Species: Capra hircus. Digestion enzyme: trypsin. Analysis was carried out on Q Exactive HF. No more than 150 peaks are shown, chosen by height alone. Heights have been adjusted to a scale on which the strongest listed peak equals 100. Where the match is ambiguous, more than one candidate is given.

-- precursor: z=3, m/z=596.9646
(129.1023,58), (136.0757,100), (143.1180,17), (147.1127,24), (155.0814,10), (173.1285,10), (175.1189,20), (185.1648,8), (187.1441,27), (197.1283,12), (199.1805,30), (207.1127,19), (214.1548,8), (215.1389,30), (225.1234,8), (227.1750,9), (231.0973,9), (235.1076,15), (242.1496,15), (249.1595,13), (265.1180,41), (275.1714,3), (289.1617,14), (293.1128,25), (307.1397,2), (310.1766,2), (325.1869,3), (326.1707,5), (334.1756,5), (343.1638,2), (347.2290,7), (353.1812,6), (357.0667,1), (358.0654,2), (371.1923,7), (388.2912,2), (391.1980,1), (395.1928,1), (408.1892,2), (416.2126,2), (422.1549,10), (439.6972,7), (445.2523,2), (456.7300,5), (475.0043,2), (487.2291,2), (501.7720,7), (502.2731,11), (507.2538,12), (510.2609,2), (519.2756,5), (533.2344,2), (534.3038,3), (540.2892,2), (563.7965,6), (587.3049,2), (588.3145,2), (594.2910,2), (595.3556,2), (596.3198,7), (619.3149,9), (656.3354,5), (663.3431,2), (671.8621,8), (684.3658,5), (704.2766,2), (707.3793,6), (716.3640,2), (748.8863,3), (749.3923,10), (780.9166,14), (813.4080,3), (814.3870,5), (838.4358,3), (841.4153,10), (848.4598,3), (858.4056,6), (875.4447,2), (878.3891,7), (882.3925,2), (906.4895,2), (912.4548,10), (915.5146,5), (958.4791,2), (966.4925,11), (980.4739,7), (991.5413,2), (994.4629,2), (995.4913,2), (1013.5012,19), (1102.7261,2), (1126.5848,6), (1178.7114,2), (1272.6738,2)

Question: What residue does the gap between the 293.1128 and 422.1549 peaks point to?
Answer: Peak-to-peak difference 129.0421; matches glutamate (E), residue mass 129.0426.

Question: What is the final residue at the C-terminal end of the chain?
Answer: Residue: lysine (K).

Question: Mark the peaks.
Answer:
  147.11 y1 +K
  347.23 y3 +SL
  519.28 y5 +GD
  656.34 y6 +H
  841.42 y8 +GQ
  912.45 y9 +A
  456.73 y9²⁺
  1013.50 y10 +T
  507.25 y10²⁺
  1126.58 y11 +I
  563.80 y11²⁺
  684.37 y13²⁺ +LQ
  748.89 y14²⁺ +E
  813.41 y15²⁺ +E
  293.11 b2 +YE
  422.15 b3 +E
  129.10 y1-H2O
  995.49 y10-H2O
  619.31 y12-NH3²⁺
  265.12 a2
  353.18 int ELQ-H2O
  371.19 int ELQ
  136.08 imm. Y

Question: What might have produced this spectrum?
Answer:
1. YEELQITAGQHGDSLK, 99%

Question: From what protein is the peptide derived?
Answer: Keratin, type II cytoskeletal 1 (KRT1, A0A8C2RQG5), residues 373 to 388.